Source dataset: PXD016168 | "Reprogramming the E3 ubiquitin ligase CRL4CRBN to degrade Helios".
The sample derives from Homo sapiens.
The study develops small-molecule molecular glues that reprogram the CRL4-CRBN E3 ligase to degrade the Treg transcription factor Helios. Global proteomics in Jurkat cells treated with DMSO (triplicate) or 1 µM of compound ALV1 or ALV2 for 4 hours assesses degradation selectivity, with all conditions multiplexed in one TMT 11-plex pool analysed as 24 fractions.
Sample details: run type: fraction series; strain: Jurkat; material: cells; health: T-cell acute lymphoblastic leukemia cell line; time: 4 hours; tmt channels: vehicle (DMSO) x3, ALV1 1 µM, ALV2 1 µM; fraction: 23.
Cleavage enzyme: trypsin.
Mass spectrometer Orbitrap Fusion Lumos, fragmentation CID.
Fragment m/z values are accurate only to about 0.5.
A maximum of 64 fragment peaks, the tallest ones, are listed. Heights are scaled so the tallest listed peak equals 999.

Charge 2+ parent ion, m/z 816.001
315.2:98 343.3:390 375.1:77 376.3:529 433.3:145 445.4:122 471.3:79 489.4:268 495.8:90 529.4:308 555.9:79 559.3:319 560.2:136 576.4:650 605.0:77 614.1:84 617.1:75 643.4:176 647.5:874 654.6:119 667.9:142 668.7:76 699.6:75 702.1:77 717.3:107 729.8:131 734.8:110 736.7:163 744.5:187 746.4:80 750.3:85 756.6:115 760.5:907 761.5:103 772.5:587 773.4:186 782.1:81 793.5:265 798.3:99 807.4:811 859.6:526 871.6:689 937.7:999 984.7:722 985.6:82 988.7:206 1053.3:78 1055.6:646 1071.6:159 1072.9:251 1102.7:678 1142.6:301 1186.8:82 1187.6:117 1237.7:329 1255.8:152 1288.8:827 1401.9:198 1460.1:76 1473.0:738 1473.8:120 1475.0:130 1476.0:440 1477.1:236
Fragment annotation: 376.3 y1 +K[TMT6plex], 489.4 y2 +L, 576.4 y3 +S, 647.5 y4 +A, 760.5 y5 +L, 859.6 y6 +V, 988.7 y7 +E, 1102.7 y8 +N, 1288.8 y9 +W, 343.3 b1 +[TMT6plex]-L, 529.4 b2 +W, 643.4 b3 +N, 772.5 b4 +E, 871.6 b5 +V, 984.7 b6 +L, 1055.6 b7 +A, 1142.6 b8 +S, 1255.8 b9 +L, 471.3 y2-H2O, 1237.7 b9-H2O, 315.2 a1, 744.5 a4, 807.4 p-H2O^2+, 761.5 y5 isotope, 773.4 b4 isotope, 985.6 b6 isotope
Suggested sequence: [TMT6plex]-LWNEVLASLK[TMT6plex], 99%
Chemical formula: C71[13C]8H129N15[15N]2O19 | Explained intensity: 63% | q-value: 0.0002 | Neutral mass: 1629.987 Da | Order not shown by the fragments: none